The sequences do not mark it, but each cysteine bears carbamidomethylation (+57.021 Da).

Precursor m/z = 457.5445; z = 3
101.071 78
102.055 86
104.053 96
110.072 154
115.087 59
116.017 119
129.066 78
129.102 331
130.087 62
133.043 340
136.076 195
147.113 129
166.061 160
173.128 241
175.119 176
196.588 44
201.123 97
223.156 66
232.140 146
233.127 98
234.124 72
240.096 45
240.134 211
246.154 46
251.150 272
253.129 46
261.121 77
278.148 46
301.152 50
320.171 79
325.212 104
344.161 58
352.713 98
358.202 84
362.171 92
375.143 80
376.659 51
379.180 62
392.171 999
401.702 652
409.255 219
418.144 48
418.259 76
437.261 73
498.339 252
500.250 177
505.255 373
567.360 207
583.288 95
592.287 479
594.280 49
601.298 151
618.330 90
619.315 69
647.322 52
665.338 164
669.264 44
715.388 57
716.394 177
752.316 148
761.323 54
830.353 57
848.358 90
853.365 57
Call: EKPYTCSICGR
Estimated confidence: 99%
Cleavages seen: 7 of 10
Protein: Zinc finger protein 597 (ZNF597, Q96LX8)
Precursor neutral mass: 1369.612 Da
Peak assignments: {"102.055": "a1", "133.043": "imm C(cam)", "136.076": "imm Y", "175.119": "y1", "196.588": "y3(2+)", "232.140": "y2", "240.134": "b2-H2O", "253.129": "y4(2+)", "301.152": "b5-H2O(2+)", "344.161": "PYT-H2O internal", "362.171": "PYT internal", "375.143": "y3-NH3", "376.659": "y6(2+)", "392.171": "y3", "500.250": "b4-H2O", "505.255": "y4", "592.287": "y5", "601.298": "b5-H2O", "752.316": "y6", "761.323": "b6-H2O", "848.358": "b7-H2O", "853.365": "y7"}

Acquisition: Derived from Homo sapiens. The sample: strain: U2OS; treatment: hydroxyurea; time: 24 h; extract: His10-SUMO-2 conjugate purification (denaturing). Digest: trypsin. How were the ions fragmented? By HCD.